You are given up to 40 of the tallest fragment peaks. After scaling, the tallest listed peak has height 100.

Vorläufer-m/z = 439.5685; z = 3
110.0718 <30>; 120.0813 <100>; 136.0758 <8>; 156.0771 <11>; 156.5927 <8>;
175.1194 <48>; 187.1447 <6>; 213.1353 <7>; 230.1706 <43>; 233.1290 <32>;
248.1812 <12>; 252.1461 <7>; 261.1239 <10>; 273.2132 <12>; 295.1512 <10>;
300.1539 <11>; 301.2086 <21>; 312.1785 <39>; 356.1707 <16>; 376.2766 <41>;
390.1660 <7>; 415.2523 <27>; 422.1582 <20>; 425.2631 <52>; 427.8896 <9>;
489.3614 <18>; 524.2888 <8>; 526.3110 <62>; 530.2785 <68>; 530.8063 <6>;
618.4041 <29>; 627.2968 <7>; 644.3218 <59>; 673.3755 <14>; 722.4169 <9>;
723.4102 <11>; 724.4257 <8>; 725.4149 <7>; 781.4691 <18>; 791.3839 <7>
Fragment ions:
175.1194	y1
312.1785	y2
156.5927	y2++
425.2631	y3
213.1353	y3++
526.3110	y4
673.3755	y5
301.2086	b1
415.2523	b2
530.2785	b3
644.3218	b4
791.3839	b5
295.1512	y2-NH3
627.2968	b4-NH3
273.2132	a1
110.0718	Imm-H
120.0813	Imm-F
230.1706	tag ion
Putative IDs:
#1 (tmt)-ANDNFTIHR (prob. 99%)
Explained intensity: 67%; Cleavages seen: 8 of 8; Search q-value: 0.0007; Protein match: von Willebrand factor A domain-containing protein 5A (Vwa5a, Q99KC8); Location: 539-547; Organism: Mus musculus; Stretches of unproven order: none

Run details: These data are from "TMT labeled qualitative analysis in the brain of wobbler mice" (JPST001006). The origin of the sample is Mus musculus. The study compares brain proteomes of wobbler mice, a model of amyotrophic lateral sclerosis (ALS), with wild-type littermates. Samples were TMT-labelled, pooled and fractionated at high pH; each run is one fraction of the pooled mixture. Digest: trypsin. Spectrometer: Q Exactive.